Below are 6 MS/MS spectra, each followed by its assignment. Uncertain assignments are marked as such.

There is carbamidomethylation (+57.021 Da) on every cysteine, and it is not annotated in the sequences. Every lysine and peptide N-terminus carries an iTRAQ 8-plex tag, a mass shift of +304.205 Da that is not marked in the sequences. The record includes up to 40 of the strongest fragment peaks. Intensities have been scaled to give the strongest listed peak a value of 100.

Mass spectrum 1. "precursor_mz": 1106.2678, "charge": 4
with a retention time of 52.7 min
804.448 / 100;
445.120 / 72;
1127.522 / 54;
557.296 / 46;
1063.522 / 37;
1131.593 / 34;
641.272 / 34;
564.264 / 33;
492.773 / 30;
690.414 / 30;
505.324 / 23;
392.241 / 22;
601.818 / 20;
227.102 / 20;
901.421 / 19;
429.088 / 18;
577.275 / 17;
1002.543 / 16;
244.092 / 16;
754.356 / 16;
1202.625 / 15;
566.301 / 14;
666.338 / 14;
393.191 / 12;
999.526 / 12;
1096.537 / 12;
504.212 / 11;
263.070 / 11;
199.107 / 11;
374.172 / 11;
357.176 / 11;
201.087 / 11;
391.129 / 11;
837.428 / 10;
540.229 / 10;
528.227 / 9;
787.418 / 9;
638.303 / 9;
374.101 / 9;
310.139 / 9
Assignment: SLGQNPTEAELQDM(+15.99)INEVDADGNGTIDFPEFLTMM(+31.99)AR
Confidence: unlikely
Alternatives: SLGQNPTEAELQDM(+15.99)INEVDADGNGTIDFPEFLTM(+31.99)MAR [unlikely]
The fragments leave the site open.
Ions assigned under the best match:
- 199.107: PT internal
- 201.087: EA internal
- 227.102: PE internal
- 244.092: QD internal
- 263.070: DM(+15.99) internal
- 357.176: LQD internal
- 374.172: FPE internal
- 391.129: QDM(+15.99) internal
- 392.241: b1
- 504.212: LQDM(+15.99) internal
- 505.324: b2
- 528.227: PTEAE internal
- 540.229: y4
- 564.264: y9^2
- 641.272: y5
- 690.414: b4
- 754.356: y6
- 787.418: b5-NH3
- 804.448: b5
- 901.421: y7
- 1002.543: b7
- 1127.522: y9
- 1131.593: b8
- 1202.625: b9

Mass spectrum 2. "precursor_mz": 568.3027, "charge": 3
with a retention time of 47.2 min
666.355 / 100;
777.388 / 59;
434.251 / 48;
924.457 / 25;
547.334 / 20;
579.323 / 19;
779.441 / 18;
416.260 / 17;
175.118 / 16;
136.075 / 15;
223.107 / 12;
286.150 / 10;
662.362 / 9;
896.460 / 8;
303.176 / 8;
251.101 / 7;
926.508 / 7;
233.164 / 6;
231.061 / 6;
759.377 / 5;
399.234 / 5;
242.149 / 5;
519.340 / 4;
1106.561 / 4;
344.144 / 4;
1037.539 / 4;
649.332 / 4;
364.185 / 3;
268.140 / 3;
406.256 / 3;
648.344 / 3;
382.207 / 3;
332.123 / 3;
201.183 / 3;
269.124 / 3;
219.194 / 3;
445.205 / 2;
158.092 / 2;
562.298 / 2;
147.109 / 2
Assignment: ELN(+0.98)DFISYLQR
Confidence: confident
Mods: deamidation on N3; Bonds covered: 10 of 10
Ions assigned:
- 136.075: immonium Y
- 158.092: y1-NH3
- 175.118: y1
- 223.107: SY-CO internal
- 231.061: N(+0.98)D internal
- 242.149: LQ internal
- 251.101: SY internal
- 286.150: y2-NH3
- 303.176: y2
- 344.144: LN(+0.98)D internal
- 364.185: ISY internal
- 399.234: y3-NH3
- 406.256: a1
- 416.260: y3
- 434.251: b1
- 519.340: a2
- 547.334: b2
- 562.298: parent-H2O^3
- 579.323: y4
- 648.344: y5-H2O
- 649.332: y5-NH3
- 662.362: b3
- 666.355: y5
- 759.377: b4-H2O
- 777.388: b4
- 779.441: y6
- 896.460: a5
- 924.457: b5
- 926.508: y7
- 1037.539: b6
- 1106.561: b7-H2O

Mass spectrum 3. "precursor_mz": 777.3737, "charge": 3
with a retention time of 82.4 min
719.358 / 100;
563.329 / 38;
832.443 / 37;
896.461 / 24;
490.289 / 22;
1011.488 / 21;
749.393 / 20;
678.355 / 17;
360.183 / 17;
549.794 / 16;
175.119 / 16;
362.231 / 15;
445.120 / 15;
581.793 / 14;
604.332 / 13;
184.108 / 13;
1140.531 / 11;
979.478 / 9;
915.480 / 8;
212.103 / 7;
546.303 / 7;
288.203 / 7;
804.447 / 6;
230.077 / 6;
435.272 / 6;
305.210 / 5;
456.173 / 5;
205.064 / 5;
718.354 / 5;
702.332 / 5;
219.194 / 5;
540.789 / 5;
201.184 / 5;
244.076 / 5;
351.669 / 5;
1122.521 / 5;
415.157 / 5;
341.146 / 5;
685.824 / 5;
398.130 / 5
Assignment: GQNDLM(+15.99)GT(-18.01)AEDFADQFLR
Confidence: likely
Alternatives: GQNDLM(+15.99)GTAE(-18.01)DFADQFLR [unlikely]
The fragments leave the site open.
Ions assigned under the best match:
- 175.119: y1
- 205.064: M(+15.99)G internal
- 212.103: GT(-18.01)A internal
- 230.077: ND internal
- 288.203: y2
- 305.210: intact tag
- 341.146: GT(-18.01)AE internal
- 362.231: b1
- 435.272: y3
- 490.289: b2
- 546.303: y4-NH3
- 563.329: y4
- 604.332: b3
- 678.355: y5
- 702.332: b4-NH3
- 719.358: b4
- 749.393: y6
- 804.447: a5
- 832.443: b5
- 896.461: y7
- 915.480: b6-CH4SO
- 979.478: b6
- 1011.488: y8
- 1122.521: y9-H2O
- 1140.531: y9

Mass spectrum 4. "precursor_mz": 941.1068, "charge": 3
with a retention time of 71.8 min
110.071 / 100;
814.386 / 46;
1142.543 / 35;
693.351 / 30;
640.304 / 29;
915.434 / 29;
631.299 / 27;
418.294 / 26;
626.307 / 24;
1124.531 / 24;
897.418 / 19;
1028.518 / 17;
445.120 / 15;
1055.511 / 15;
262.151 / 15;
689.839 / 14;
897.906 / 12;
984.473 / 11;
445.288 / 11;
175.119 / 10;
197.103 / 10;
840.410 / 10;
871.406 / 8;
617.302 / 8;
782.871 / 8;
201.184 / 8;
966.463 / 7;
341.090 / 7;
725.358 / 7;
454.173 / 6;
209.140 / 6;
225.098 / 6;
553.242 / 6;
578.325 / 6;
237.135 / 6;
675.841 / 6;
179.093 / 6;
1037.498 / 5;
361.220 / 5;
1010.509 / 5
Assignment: LCDFGSASHVADNDITPY(+79.97)LVSR
Confidence: confident
Mods: phosphorylation on Y18; Bonds covered: 16 of 21
Ions assigned:
- 110.071: immonium H
- 175.119: y1
- 197.103: SH-CO internal
- 209.140: HV-CO internal
- 225.098: SH internal
- 237.135: HV internal
- 262.151: y2
- 341.090: PY(+79.97) internal
- 361.220: y3
- 418.294: b1
- 454.173: PY(+79.97)L internal
- 553.242: PY(+79.97)LV internal
- 578.325: b2
- 631.299: b9-H2O^2
- 640.304: b9^2
- 689.839: b10^2
- 693.351: b3
- 725.358: b11^2
- 782.871: b12^2
- 814.386: y6
- 915.434: y7
- 966.463: b6-H2O
- 984.473: b6
- 1010.509: y8-H2O
- 1028.518: y8
- 1037.498: b7-H2O
- 1055.511: b7
- 1124.531: b8-H2O
- 1142.543: b8

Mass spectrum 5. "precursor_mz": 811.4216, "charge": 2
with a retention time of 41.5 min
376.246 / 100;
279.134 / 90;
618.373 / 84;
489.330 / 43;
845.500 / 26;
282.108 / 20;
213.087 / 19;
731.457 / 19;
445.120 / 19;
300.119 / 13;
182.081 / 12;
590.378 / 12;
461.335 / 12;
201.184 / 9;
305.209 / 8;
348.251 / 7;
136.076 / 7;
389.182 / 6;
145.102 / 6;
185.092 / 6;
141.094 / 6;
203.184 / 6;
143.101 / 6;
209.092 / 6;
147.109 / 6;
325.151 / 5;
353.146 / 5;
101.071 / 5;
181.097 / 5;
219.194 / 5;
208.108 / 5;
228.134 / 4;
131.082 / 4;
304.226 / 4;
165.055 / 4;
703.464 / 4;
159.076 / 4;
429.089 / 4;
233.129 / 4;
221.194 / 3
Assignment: AIEINPDSAQPY
Confidence: confident
Mods: only the fixed ones; Bonds covered: 7 of 11; Termini: one end was not made by the enzyme
Ions assigned:
- 101.071: immonium Q
- 131.082: SA-CO internal
- 136.076: immonium Y
- 159.076: SA internal
- 182.081: y1
- 185.092: PD-CO internal
- 213.087: PD internal
- 228.134: IN internal
- 279.134: y2
- 282.108: PDS-H2O internal
- 300.119: PDS internal
- 305.209: intact tag
- 348.251: a1
- 376.246: b1
- 389.182: y3-H2O
- 461.335: a2
- 489.330: b2
- 590.378: a3
- 618.373: b3
- 703.464: a4
- 731.457: b4
- 845.500: b5

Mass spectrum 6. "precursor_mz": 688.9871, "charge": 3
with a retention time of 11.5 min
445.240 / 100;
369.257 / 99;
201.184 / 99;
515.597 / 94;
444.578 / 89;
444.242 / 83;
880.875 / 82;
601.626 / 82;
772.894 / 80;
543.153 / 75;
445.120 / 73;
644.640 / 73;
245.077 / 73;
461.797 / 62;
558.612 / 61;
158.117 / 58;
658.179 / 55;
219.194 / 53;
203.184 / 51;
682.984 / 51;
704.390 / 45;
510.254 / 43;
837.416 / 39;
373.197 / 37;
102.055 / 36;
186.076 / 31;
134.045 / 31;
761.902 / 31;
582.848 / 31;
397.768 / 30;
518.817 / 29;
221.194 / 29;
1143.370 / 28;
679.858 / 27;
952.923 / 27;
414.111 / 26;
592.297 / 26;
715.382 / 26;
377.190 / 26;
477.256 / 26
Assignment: KGQGGAGAGDDEEED with a sodium ion in place of a proton (+21.982 Da) (unlocalised)
Confidence: probable
Ions assigned:
- 102.055: immonium E
- 134.045: y1
- 245.077: y2-H2O
- 369.257: b1^2
- 397.768: b2^2
- 414.111: y3
- 461.797: b3^2
- 518.817: b5^2
- 543.153: y4
- 582.848: b7^2
- 658.179: y5
- 682.984: parent-H2O^3
- 704.390: b10^2
- 761.902: b11^2
- 1143.370: y12

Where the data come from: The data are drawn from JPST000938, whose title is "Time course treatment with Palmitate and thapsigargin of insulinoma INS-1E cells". The sample was prepared from Rattus rattus. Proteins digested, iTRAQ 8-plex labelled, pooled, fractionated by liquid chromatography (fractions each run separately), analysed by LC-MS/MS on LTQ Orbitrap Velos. Peptides were generated by digestion with trypsin. The mass spectrometer used was LTQ Orbitrap Velos, with HCD as the fragmentation method.